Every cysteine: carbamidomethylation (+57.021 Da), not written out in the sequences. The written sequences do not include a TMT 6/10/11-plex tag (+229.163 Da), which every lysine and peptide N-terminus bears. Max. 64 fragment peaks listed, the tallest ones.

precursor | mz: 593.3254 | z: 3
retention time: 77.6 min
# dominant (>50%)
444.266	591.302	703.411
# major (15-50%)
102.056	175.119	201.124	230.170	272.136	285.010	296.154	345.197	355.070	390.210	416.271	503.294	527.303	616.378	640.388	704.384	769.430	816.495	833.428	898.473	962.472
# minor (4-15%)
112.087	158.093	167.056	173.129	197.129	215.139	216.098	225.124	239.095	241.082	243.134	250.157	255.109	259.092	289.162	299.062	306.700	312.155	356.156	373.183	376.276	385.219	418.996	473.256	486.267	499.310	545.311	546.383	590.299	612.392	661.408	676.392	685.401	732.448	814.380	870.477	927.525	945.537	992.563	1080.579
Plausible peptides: {"DVM(+15.99)LEELSLLTNR": "99%"}
PTMs: oxidation on M3
Share of listed intensity explained: 77%
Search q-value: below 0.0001
Protein match: Myozenin-1 (Myoz1, Q9JK37)
Protein positions: 43-55
Species: Mus musculus
Identified fragments:
175.119,y1
289.162,y2
390.210,y3
503.294,y4
616.378,y5
703.411,y6
816.495,y7
945.537,y8
345.197,b1
444.266,b2
591.302,b3
704.384,b4
833.428,b5
962.472,b6
158.093,y1-NH3
272.136,y2-NH3
373.183,y3-NH3
486.267,y4-NH3
685.401,y6-H2O
927.525,y8-H2O
527.303,b3-CH4SO
640.388,b4-CH4SO
769.430,b5-CH4SO
898.473,b6-CH4SO
416.271,a2
676.392,a4
173.129,internal LS-CO
197.129,internal LT-H2O
201.124,internal LS
215.139,internal LT
216.098,internal TN
225.124,internal LE-H2O
241.082,internal EE-H2O
243.134,internal LE
259.092,internal EE
102.056,imm. E
112.087,imm. R-NH3
230.170,tag ion

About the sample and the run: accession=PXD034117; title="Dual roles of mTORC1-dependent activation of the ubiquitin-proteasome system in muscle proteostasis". This sample is of Mus musculus origin. Recorded for this sample: material: skeletal muscle. Digestion of the proteins employed trypsin. What were the spectra measured on? Q Exactive HF.